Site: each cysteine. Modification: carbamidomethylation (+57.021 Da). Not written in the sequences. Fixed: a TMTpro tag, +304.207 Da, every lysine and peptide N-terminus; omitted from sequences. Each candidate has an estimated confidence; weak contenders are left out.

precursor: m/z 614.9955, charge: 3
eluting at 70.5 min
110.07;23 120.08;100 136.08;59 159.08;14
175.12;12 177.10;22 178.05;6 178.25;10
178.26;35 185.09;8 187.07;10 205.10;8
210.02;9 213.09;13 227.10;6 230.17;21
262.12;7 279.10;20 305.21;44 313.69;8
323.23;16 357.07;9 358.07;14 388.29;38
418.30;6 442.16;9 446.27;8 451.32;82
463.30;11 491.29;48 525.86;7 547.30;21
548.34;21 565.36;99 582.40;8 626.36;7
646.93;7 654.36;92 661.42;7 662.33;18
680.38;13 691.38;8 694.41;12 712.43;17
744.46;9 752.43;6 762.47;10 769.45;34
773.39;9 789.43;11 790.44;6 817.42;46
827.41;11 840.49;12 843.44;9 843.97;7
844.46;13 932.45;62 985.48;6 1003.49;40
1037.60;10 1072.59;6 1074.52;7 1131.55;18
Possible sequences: {"WYYN(+0.98)AAGFNK": "almost certain"}
Chemical formula: C76[13C]14H125N15[15N]4O22
Monoisotopic mass: 1841.9598 Da
Error: +2.7 ppm
Cleavages seen: 9 of 9
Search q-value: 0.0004
Source protein: Cytochrome b-c1 complex subunit 7 (Uqcrb, Q9D855)
Species: Mus musculus
Observed mass: 1841.965 Da
Order taken from the database: none
Peaks accounted for:
- 120.08: Imm-F
- 565.36: y2
- 654.36: b2
- 451.32: y1
- 932.45: b4
- 136.08: Imm-Y
- 491.29: b1
- 817.42: b3
- 305.21: whole tag
- 1003.49: b5
- 769.45: y4
- 177.10: int GF-CO
- 548.34: y2-NH3
- 279.10: int YN(+0.98)
- 1131.55: b7
- 712.43: y3
- 159.08: int N(+0.98)A-CO
- 840.49: y5
- 789.43: a3
- 463.30: a1
- 187.07: int N(+0.98)A
- 442.16: int YYN(+0.98)
- 205.10: int GF
- 626.36: a2
- 1074.52: b6
- 262.12: int FN
- 752.43: y4-NH3
- 985.48: b5-H2O

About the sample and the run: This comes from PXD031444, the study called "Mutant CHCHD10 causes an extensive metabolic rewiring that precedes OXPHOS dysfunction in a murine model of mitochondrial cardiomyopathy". Taxonomy: Mus musculus. The study asks how mutant CHCHD10 drives metabolic rewiring and the mitochondrial integrated stress response in the heart before bioenergetic failure. Heart tissue from CHCHD10 knock-in mutant mice and wild-type controls was profiled by proteomics. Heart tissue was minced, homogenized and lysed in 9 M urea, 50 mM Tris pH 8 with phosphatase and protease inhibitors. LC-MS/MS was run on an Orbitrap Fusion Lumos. Enzymatic digestion was performed using trypsin. Spectra were recorded on Orbitrap Fusion Lumos using HCD fragmentation.